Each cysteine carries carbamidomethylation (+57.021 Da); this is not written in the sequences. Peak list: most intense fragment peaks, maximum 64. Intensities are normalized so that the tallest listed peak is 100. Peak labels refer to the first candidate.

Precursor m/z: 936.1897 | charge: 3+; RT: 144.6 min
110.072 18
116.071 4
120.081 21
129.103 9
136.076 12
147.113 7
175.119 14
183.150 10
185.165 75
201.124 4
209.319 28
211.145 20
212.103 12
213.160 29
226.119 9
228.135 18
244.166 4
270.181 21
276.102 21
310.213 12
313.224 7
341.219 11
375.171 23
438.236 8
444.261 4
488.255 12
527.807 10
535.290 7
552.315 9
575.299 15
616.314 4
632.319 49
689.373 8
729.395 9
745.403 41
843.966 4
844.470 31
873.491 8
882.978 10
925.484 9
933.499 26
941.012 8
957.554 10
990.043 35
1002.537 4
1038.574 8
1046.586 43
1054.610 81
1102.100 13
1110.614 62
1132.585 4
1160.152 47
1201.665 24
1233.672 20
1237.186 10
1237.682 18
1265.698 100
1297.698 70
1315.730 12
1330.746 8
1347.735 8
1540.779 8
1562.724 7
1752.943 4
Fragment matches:
- imm Y, 136.08
- y1, 175.12
- internal LP-28, 183.15
- a2, 185.17
- internal LP, 211.15
- b2, 213.16
- internal VQ, 228.14
- b3, 270.18
- internal GAM(+15.99), 276.10
- internal PLV, 310.21
- a4, 313.22
- b4, 341.22
- internal M(+15.99)VQ, 375.17
- b5, 488.26
- y10^2, 527.81
- y5, 575.30
- y6, 632.32
- y7, 745.40
- y8, 844.47
- y15^2, 882.98
- y16^2, 933.50
- y9, 957.55
- y17^2, 990.04
- y18^2, 1046.59
- y10, 1054.61
- y19-17^2, 1102.10
- y19^2, 1110.61
- y20^2, 1160.15
- y21-64^2, 1201.67
- y21^2, 1233.67
- y23-64^2, 1265.70
- y23^2, 1297.70
- y12, 1330.75
- b15, 1752.94
Candidate sequences:
1. IVGAM(+15.99)VQIITYRDYLPLVLGPTAMR: 99%
Calculated mass: 2805.5285 Da; Mass error: +6.7 ppm; Matched intensity: 78%; Protein: Myeloperoxidase (MPO, P05164)

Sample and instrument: Sample origin: Homo sapiens. Sample details: material: stimulated saliva; extract: LysC and trypsin digest; method: nano-LC C18 reversed phase, Q Exactive HF, top12 DDA HCD. The sample was digested using trypsin. Fragmentation: HCD.